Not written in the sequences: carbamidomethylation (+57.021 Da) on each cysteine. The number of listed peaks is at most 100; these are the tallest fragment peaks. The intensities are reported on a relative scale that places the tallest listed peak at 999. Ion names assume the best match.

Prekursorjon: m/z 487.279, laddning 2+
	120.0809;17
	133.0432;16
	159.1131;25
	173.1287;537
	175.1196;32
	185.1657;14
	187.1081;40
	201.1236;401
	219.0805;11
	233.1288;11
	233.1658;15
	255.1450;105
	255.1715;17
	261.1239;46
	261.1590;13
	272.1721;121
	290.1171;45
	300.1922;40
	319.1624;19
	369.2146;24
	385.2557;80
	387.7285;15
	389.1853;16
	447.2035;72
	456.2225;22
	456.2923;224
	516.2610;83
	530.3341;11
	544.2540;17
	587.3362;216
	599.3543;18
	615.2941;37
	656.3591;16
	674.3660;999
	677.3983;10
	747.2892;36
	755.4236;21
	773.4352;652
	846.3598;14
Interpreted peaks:
ion	m/z
int(VS-CO)	159.1131
a2	173.1287
y1	175.1196
int(VS)	187.1081
b2	201.1236
int(SM)	219.0805
y2-NH3	255.1450
y2	272.1721
int(SMA)	290.1171
b3	300.1922
b4-H2O	369.2146
y3	385.2557
int(VSMA)	389.1853
y4	456.2923
y5	587.3362
y6-H2O	656.3591
y6	674.3660
y7-H2O	755.4236
y7	773.4352
Putative peptide: SLVSMAIPR - almost certain, 99%
PTMs: none
Elemental formula: C42H76N12O12S
Cleavages seen: 7 of 8
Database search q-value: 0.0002
Neutral mass: 972.543 Da

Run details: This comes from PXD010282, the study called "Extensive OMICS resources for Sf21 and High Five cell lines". The study's record names Spodoptera frugiperda and Trichoplusia ni. The sample: strain: High Five; material: cells; extract: tryptic peptides, high pH reversed-phase prefractionated; method: MaxQuant Andromeda peak list, HCD FTMS. The proteins were cleaved with trypsin. Peaks come from MaxQuant's processed lists, in which most multiply charged fragments are given as 1+.